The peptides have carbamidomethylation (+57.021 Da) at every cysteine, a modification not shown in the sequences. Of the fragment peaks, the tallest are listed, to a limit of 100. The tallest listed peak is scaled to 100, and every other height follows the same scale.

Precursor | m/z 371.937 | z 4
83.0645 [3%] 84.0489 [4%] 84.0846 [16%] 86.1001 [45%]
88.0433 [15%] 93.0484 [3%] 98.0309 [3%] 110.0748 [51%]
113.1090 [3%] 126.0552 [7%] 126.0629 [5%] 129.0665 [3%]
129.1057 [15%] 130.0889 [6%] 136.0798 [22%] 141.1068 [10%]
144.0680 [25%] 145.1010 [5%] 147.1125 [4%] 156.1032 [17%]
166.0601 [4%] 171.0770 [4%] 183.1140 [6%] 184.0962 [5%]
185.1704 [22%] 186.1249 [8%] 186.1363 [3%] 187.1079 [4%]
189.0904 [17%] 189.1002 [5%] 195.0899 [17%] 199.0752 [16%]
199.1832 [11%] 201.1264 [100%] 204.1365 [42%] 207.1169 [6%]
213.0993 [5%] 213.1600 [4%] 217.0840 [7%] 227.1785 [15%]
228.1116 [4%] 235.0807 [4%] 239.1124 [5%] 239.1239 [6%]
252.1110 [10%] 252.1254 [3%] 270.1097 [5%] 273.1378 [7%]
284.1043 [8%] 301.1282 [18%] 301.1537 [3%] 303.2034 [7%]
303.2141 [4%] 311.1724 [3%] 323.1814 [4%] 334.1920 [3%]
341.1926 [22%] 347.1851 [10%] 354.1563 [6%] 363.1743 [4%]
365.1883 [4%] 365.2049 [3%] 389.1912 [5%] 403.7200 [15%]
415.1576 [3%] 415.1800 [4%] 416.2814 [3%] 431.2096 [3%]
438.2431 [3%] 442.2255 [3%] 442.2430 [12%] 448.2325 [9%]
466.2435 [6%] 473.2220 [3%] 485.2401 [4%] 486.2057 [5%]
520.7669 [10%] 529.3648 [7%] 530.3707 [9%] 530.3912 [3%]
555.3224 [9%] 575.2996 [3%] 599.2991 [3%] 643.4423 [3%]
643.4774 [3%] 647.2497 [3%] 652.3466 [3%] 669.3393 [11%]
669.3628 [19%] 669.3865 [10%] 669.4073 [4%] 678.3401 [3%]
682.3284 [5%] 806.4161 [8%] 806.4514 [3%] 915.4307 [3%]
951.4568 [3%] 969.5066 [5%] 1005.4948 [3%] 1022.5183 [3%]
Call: DIDTAYHNLTHGK
Chance of being right: 99%
Mods: none
Chemical formula: C64H97N19O22
Calculated monoisotopic mass: 1483.7056 Da
Matched intensity: 31%
Bond coverage: 9 of 12
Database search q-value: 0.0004
Observed mass: 1483.719 Da
Stretches of unproven order: D1-T4
Interpreted peaks:
201.1264 → a2+
204.1365 → y2+
341.1926 → y3+
669.3628 → y6+
403.7200 → y7++
442.2430 → y4+
520.7669 → y9++
555.3224 → y5+
806.4161 → y7+
186.1249 → y2-H2O+
466.2435 → int(HNLT)
486.2057 → int(AYHN)
969.5066 → y8+
147.1125 → y1+
323.1814 → y3-H2O+
485.2401 → y8++
187.1079 → y2-NH3+
652.3466 → y6-NH3+
1022.5183 → y9-H2O+

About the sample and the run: Recorded for this sample: organism: Helicobacter pylori. Digestion protease: trypsin.